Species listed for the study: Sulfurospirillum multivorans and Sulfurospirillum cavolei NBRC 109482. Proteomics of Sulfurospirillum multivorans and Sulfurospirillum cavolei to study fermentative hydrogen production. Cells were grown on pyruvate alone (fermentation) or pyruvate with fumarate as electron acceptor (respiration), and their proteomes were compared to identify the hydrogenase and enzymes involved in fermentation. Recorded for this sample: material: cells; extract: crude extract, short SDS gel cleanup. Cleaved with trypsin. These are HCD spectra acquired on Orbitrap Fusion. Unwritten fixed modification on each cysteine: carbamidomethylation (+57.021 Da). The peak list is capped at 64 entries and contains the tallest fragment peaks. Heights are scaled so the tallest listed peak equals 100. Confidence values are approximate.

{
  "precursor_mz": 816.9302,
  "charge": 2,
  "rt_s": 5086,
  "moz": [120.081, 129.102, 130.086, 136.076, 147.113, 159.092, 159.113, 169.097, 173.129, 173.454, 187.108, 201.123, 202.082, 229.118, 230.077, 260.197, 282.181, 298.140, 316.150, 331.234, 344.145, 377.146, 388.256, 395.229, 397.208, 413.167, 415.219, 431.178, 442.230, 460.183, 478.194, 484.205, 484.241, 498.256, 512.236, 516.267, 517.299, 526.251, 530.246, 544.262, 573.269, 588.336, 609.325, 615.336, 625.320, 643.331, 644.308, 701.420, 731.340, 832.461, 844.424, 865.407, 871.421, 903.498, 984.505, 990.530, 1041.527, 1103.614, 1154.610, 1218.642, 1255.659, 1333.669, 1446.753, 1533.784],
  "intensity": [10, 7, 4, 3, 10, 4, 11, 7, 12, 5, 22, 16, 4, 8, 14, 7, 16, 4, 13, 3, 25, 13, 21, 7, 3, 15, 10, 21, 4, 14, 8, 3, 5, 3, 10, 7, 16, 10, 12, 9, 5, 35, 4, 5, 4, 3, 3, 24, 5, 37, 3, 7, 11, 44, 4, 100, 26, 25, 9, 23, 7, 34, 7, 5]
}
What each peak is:
m/z 147.113: y1 +K
m/z 260.197: y2 +L
m/z 331.234: y3 +A
m/z 388.256: y4 +G
m/z 517.299: y5 +E
m/z 588.336: y6 +A
m/z 701.420: y7 +I
m/z 832.461: y8 +M
m/z 903.498: y9 +A
m/z 990.530: y10 +S
m/z 1103.614: y11 +L
m/z 1218.642: y12 +D
m/z 1333.669: y13 +D
m/z 1446.753: y14 +L
m/z 1533.784: y15 +S
m/z 187.108: b2 +VS
m/z 415.219: b4 +LD
m/z 530.246: b5 +D
m/z 643.331: b6 +L
m/z 129.102: y1-18
m/z 130.086: y1-17
m/z 169.097: b2-18
m/z 282.181: b3-18
m/z 397.208: b4-18
m/z 512.236: b5-18
m/z 625.320: b6-18
m/z 159.113: a2
m/z 615.336: a6
m/z 173.129: int SL-28
m/z 201.123: int SL
m/z 229.118: int LD
m/z 298.140: int SLD-18
m/z 316.150: int SLD
m/z 344.145: int LDD
m/z 431.178: int SLDD
ID: VSLDDLSAMIAEGALK (prob. 99%)
Chemical formula: C70H121N17O25S; Explained intensity: 73%; Order not shown by the fragments: none
Likely co-fragmented peptide: NDFTIGIFDDVTFK, 2+, precursor 816.40. Ions: b2 230.077, b3 377.146, y3 395.229, b4 478.194, y5 609.325, y7 871.421, y8 984.505, y9 1041.527, y10 1154.610, y11 1255.659